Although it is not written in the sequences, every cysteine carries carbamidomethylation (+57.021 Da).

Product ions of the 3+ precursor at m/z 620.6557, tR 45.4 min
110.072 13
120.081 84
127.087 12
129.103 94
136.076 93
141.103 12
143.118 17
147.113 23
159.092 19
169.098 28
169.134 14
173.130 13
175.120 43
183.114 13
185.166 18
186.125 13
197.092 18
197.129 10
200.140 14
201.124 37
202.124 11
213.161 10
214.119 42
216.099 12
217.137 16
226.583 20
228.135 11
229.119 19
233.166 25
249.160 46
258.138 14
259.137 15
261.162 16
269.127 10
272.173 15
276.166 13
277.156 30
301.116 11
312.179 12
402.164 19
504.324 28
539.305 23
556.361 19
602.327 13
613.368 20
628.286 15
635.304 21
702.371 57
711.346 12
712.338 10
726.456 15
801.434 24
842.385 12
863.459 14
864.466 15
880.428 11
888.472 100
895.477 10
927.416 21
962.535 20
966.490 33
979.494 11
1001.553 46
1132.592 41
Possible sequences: {"VNTGQDIMISVYNIHR": 0.99}
Molecular formula: C80H130N24O25S
Precursor error: +5.0 ppm
Explained intensity: 36%
Backbone bonds with an ion: 9 of 15
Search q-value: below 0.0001
Observed mass: 1858.945 Da
Peaks accounted for:
110.072 13 imm. H
120.081 84 ?
127.087 12 ?
129.103 94 ?
136.076 93 imm. Y
141.103 12 ?
143.118 17 ?
147.113 23 ?
159.092 19 ?
169.098 28 ?
169.134 14 ?
173.130 13 ?
175.120 43 y1
183.114 13 ?
185.166 18 ?
186.125 13 a2
197.092 18 b2-NH3
197.129 10 ?
200.140 14 ?
201.124 37 ?
202.124 11 ?
213.161 10 ?
214.119 42 b2
216.099 12 ?
217.137 16 ?
226.583 20 ?
228.135 11 ?
229.119 19 ?
233.166 25 ?
249.160 46 ?
258.138 14 ?
259.137 15 ?
261.162 16 ?
269.127 10 ?
272.173 15 ?
276.166 13 ?
277.156 30 ?
301.116 11 GQD internal
312.179 12 y2
402.164 19 TGQD internal
504.324 28 ?
539.305 23 y4
556.361 19 ?
602.327 13 ?
613.368 20 ?
628.286 15 ?
635.304 21 ?
702.371 57 y5
711.346 12 ?
712.338 10 ?
726.456 15 ?
801.434 24 y6
842.385 12 ?
863.459 14 ?
864.466 15 ?
880.428 11 ?
888.472 100 y7
895.477 10 ?
927.416 21 ?
962.535 20 ?
966.490 33 ?
979.494 11 ?
1001.553 46 y8
1132.592 41 y9

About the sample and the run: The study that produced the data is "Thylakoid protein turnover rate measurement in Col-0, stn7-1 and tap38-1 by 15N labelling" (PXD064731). This one is from Arabidopsis thaliana. The protein sample was treated with trypsin for digestion. The fragmentation method was HCD, and the measurements were made on Orbitrap Exploris 240.